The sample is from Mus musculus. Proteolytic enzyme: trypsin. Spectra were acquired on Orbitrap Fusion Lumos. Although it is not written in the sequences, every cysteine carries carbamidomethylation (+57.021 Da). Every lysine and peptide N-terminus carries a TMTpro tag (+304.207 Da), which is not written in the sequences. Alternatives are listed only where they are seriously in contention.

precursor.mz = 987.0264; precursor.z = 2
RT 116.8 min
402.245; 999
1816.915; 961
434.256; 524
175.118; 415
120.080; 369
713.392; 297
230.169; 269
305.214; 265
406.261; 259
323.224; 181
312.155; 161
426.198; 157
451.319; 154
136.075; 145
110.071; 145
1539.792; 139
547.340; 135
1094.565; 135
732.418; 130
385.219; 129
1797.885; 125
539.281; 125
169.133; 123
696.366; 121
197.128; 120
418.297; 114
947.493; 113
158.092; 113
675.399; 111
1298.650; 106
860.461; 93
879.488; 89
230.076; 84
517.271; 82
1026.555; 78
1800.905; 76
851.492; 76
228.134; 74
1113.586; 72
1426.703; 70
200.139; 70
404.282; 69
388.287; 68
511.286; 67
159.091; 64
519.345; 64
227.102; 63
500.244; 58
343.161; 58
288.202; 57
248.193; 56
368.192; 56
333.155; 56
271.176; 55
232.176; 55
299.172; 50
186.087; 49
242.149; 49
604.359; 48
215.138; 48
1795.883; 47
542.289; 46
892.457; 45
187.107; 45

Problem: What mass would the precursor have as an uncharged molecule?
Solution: 1972.038 Da, where the mass equals 2 times (m/z − 1.00728).

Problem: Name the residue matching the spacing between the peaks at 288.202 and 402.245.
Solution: Here the gap is 114.043, a match for asparagine (N) with its residue mass of 114.043.

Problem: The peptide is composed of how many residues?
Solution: 14 residues in total.

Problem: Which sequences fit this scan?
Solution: EIQGFFSFPVDNLR - 99%

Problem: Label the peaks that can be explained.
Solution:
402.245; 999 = y3
1816.915; 961 = unassigned
434.256; 524 = b1
175.118; 415 = y1
120.080; 369 = immonium F
713.392; 297 = y6
230.169; 269 = unassigned
305.214; 265 = tag ion
406.261; 259 = a1
323.224; 181 = unassigned
312.155; 161 = internal-PVD
426.198; 157 = internal-PVDN
451.319; 154 = unassigned
136.075; 145 = unassigned
110.071; 145 = unassigned
1539.792; 139 = y13
547.340; 135 = b2
1094.565; 135 = y9
732.418; 130 = b4
385.219; 129 = y3-NH3
1797.885; 125 = unassigned
539.281; 125 = internal-PVDNL
169.133; 123 = internal-PV-CO
696.366; 121 = y6-NH3
197.128; 120 = internal-PV
418.297; 114 = unassigned
947.493; 113 = y8
158.092; 113 = y1-NH3
675.399; 111 = b3
1298.650; 106 = y11
860.461; 93 = y7
879.488; 89 = b5
230.076; 84 = internal-DN
517.271; 82 = y4
1026.555; 78 = b6
1800.905; 76 = unassigned
851.492; 76 = a5
228.134; 74 = internal-NL
1113.586; 72 = b7
1426.703; 70 = y12
200.139; 70 = internal-NL-CO
404.282; 69 = unassigned
388.287; 68 = unassigned
511.286; 67 = unassigned
159.091; 64 = unassigned
519.345; 64 = a2
227.102; 63 = unassigned
500.244; 58 = y4-NH3
343.161; 58 = internal-DNL
288.202; 57 = y2
248.193; 56 = unassigned
368.192; 56 = unassigned
333.155; 56 = internal-QGF
271.176; 55 = y2-NH3
232.176; 55 = unassigned
299.172; 50 = internal-IQG
186.087; 49 = internal-QG
242.149; 49 = internal-IQ
604.359; 48 = unassigned
215.138; 48 = unassigned
1795.883; 47 = unassigned
542.289; 46 = unassigned
892.457; 45 = unassigned
187.107; 45 = unassigned

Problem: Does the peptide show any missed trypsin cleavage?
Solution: Missed sites: 0.

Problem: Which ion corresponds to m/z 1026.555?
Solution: The peak at m/z 1026.555 is b6: the first 6 residues (EIQGFF), charge 1+.